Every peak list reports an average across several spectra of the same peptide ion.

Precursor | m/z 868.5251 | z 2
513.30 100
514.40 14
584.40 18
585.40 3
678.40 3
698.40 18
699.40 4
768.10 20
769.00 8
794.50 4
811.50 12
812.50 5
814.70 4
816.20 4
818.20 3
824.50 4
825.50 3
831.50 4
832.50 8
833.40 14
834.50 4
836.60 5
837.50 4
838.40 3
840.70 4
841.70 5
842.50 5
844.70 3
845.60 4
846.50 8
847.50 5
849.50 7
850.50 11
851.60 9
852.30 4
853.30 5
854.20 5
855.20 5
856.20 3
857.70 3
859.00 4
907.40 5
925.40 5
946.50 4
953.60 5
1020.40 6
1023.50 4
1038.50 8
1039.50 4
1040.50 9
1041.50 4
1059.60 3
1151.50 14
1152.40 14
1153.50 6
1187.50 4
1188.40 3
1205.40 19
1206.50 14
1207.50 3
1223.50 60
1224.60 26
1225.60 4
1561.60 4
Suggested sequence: LVLGLSISAALNAPIQR
How sure: 99%
Competing matches: none
Calculated monoisotopic mass: 1735.0356 Da
Share of listed intensity explained: 55%
Bonds covered: 6 of 16
Residues whose order the peaks leave open: L1-I7, P14-R17
Assigned peaks: y4 = 513.30; y4 isotope = 514.40; y5 = 584.40; y5 isotope = 585.40; b7-H2O = 678.40; y6 = 698.40; y6 isotope = 699.40; y7-NH3 = 794.50; y7 = 811.50; y7 isotope = 812.50; b10-H2O = 907.40; b10 = 925.40; y9 = 953.60; y10-NH3 = 1023.50; b11 = 1038.50; b11 isotope = 1039.50; y10 = 1040.50; y10 isotope = 1041.50; b12 = 1152.40; b13 = 1223.50; b13 isotope = 1224.60

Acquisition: Sampled organism(s): Rattus norvegicus. The technique used to fragment the peptides was CID. MS2 resolution: low (0.5 m/z tolerance).